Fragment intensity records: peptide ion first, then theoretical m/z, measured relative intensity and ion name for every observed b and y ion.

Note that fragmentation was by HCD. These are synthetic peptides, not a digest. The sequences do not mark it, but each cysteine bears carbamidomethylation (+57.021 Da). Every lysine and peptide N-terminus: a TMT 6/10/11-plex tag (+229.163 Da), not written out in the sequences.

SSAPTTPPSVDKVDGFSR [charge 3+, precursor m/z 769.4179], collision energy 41
175.119[17.0] y(1),262.151[2.0] y(2),317.202[19.0] b(1),404.234[42.0] b(2),409.219[1.0] y(3),466.241[100.0] y(4),475.271[79.0] b(3),519.301[27.0] y(7)++,581.268[6.0] y(5),626.348[2.0] y(9)++,
669.864[5.0] y(10)++,673.372[26.0] b(5),680.336[4.0] y(6),718.391[12.0] y(11)++,766.917[41.0] y(12)++,774.419[27.0] b(6),817.441[4.0] y(13)++,867.965[1.0] y(14)++,916.491[7.0] y(15)++,921.006[8.0] b(14)++,
1037.594[12.0] y(7),1066.567[2.0] b(17)++,1152.621[4.0] y(8),1251.689[4.0] y(9),1269.652[2.0] b(11),1338.721[5.0] y(10),1435.774[14.0] y(11),1532.827[15.0] y(12)

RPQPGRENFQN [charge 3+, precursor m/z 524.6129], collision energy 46
133.061[76.0] y(1),193.639[36.0] b(1)++,242.166[16.0] b(2)++,306.195[36.0] b(3)++,354.721[12.0] b(4)++,383.232[40.0] b(5)++,386.271[48.0] b(1),461.283[12.0] b(6)++,483.324[100.0] b(2),525.804[32.0] b(7)++,
582.825[40.0] b(8)++,611.383[20.0] b(3),656.360[44.0] b(9)++,720.389[8.0] b(10)++,765.457[16.0] b(5),961.449[20.0] y(8),1186.560[16.0] y(10)

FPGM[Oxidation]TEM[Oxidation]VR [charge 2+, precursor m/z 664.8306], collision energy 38
175.119[34.0] y(1),274.187[9.0] y(2),377.239[100.0] b(1),421.223[3.0] y(3),474.291[3.0] b(2),476.715[1.0] y(8)++,531.313[6.0] b(3),550.265[15.0] y(4),651.313[3.0] y(5),678.348[4.0] b(4),
779.396[2.0] b(5),908.439[3.0] b(6),952.423[2.0] y(8)

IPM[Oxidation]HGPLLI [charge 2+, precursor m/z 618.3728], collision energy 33
245.186[6.0] y(2),343.254[19.0] b(1),362.704[11.0] b(4)++,391.215[49.0] b(5)++,439.741[17.0] b(6)++,455.323[8.0] y(4),496.283[100.0] b(7)++,512.344[5.0] y(5),552.826[38.0] b(8)++,587.342[7.0] b(3),
649.403[2.0] y(6),724.401[14.0] b(4),781.423[10.0] b(5),893.491[3.0] y(8)